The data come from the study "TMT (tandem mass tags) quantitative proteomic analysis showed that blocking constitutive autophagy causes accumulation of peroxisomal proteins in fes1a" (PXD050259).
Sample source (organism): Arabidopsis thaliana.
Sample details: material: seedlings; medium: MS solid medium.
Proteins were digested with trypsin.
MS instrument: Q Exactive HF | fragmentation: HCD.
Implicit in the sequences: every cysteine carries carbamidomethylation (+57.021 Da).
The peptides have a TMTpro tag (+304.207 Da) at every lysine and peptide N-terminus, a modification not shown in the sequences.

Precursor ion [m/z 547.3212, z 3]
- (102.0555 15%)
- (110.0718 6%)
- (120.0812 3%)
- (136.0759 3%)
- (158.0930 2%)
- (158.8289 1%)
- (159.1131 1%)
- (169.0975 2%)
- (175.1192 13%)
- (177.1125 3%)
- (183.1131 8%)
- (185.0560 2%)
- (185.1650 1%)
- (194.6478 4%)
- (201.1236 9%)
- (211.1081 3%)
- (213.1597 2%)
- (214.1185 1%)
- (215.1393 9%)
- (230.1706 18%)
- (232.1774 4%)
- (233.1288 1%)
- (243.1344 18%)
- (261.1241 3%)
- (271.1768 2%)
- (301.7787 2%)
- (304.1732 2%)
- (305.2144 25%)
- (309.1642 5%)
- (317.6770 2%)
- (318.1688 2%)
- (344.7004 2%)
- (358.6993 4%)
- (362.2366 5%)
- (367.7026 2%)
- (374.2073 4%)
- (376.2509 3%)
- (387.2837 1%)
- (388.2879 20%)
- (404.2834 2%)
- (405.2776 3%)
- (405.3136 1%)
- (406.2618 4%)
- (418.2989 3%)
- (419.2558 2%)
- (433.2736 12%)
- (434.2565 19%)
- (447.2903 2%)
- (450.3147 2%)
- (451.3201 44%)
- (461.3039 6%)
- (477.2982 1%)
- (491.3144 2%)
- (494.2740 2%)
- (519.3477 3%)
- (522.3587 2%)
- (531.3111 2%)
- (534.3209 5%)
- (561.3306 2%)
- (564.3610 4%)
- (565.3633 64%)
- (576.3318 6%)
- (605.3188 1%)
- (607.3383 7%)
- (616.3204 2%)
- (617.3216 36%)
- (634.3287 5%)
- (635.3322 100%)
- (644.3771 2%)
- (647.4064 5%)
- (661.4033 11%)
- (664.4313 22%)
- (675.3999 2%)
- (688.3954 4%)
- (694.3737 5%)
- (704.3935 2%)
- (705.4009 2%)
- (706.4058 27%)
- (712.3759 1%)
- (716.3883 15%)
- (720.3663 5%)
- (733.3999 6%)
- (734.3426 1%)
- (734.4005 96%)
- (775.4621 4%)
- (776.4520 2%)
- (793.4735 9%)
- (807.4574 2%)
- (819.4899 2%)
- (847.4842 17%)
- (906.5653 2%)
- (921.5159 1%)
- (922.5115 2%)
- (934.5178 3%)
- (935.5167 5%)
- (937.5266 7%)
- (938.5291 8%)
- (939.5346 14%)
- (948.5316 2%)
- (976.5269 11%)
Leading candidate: GADSVLEVNK 99%
PTMs: only the fixed ones; Elemental formula: C59[13C]14H124N14[15N]4O23; Explained intensity: 65%; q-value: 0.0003; Stretches of unproven order: D3-S4
Fragment matches:
immonium E: 102.0555
internal VL-CO: 185.1650
internal VL: 213.1597
internal VN: 214.1185
internal LE-CO: 215.1393
internal LE: 243.1344
tag ion: 305.2144
b1+: 362.2366
a2+: 405.2776
b2+: 433.2736
y1+: 451.3201
y2+: 565.3633
a4+: 607.3383
b4-H2O+: 617.3216
b4+: 635.3322
y3-NH3+: 647.4064
y3+: 664.4313
a5+: 706.4058
b5-H2O+: 716.3883
b5+: 734.4005
y4-H2O+: 775.4621
y4-NH3+: 776.4520
y4+: 793.4735
a6+: 819.4899
b6+: 847.4842
y5+: 906.5653
a7+: 948.5316
b7+: 976.5269